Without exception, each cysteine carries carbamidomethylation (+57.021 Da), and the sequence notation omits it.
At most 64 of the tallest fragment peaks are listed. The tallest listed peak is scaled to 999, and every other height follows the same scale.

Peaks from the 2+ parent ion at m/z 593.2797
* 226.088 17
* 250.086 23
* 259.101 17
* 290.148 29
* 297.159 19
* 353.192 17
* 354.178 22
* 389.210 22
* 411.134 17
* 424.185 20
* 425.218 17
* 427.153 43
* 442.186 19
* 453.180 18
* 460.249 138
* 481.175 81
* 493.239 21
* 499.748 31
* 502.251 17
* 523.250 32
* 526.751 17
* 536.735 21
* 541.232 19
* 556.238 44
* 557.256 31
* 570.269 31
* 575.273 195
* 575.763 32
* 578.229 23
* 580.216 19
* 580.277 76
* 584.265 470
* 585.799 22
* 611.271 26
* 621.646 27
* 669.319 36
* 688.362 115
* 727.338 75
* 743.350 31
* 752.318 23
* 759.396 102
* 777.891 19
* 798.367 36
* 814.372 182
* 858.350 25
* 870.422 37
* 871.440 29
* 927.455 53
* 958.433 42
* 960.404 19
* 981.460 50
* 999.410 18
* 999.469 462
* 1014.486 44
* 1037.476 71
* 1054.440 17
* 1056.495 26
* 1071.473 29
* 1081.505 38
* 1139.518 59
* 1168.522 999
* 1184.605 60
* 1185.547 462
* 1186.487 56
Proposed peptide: NGSLSFGGMTSK 90%
Calculated mass: 1184.5496 Da | Mass error: -4.0 ppm | Share of listed intensity explained: 30% | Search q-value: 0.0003 | Protein: Enterotoxin (Amuc_0216, B2UMB0) | Protein positions: 58-69 | Taxon: Akkermansia muciniphila
Identified fragments: y5 = 523.250 | y6 = 580.277 | y7 = 727.338 | y8 = 814.372 | y9 = 927.455 | y10 = 1014.486 | b3 = 259.101 | b4-H2O = 354.178 | b5-NH3 = 442.186 | precursor-H2O^2+ = 584.265 | precursor = 1185.547

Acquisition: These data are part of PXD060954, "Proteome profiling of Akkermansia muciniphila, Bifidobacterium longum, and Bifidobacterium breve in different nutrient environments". Organism of origin: Akkermansia muciniphila ATCC BAA-835. The study asks how glycans shape growth and protein expression of Akkermansia muciniphila, Bifidobacterium breve and Bifidobacterium longum in monoculture and pairwise co-culture. Cultures were grown anaerobically for 24 h in BHI base medium alone or with glucose + N-acetylglucosamine, mucin or arabinoxylan, with three biological replicates each, and analysed by label-free proteomics. Sample conditions: strain: ATCC BAA-835; treatment: monoculture; medium: BHI base medium; material: cell pellet; time: 24 h. The peptides result from digestion with trypsin. What were the spectra measured on? timsTOF Pro.